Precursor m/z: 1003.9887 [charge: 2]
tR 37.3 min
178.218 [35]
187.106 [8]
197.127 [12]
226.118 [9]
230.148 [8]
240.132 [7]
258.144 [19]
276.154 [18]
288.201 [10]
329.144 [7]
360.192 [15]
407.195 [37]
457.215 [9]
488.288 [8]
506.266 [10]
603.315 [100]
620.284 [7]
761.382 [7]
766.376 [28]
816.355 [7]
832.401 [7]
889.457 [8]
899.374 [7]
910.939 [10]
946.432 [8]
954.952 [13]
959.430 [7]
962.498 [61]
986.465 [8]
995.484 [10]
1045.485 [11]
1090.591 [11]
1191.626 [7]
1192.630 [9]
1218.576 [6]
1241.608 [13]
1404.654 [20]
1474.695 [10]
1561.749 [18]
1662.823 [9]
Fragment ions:
- 276.154: y2 +EK
- 407.195: y3 +M
- 506.266: y4 +V
- 603.315: y5 +P
- 766.376: y6 +Y
- 962.498: y8 +PV
- 1090.591: y9 +K
- 1191.626: y10 +T
- 1474.695: y13 +N(-17.03)GE
- 1561.749: y14 +S
- 1662.823: y15 +T
- 910.939: y17(2+) +GT
- 187.106: b2 +VS
- 1045.485: b11
- 1241.608: b13 +PV
- 1404.654: b14 +Y
- 258.144: y2-H2O
- 226.118: b3-H2O
- 899.374: b10-H2O
- 995.484: parent-NH3(2+)
- 197.127: PV internal
- 230.148: TK internal
- 360.192: PVY internal
- 488.288: KPVY internal
- 1192.630: y10 iso1
Top hit: VSGTTSN(-17.03)GETKPVYPVMEK
Chance of being right: 70%
Measured neutral mass: 2005.963 Da

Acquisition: Organism of origin: Homo sapiens. Sample details: material: retinal pigment epithelium, organelle-enriched fraction; clinical group: early AMD (Minnesota Grading System stage 2). Cleaved with trypsin. The mass spectrometer used for acquisition was Orbitrap Fusion Lumos.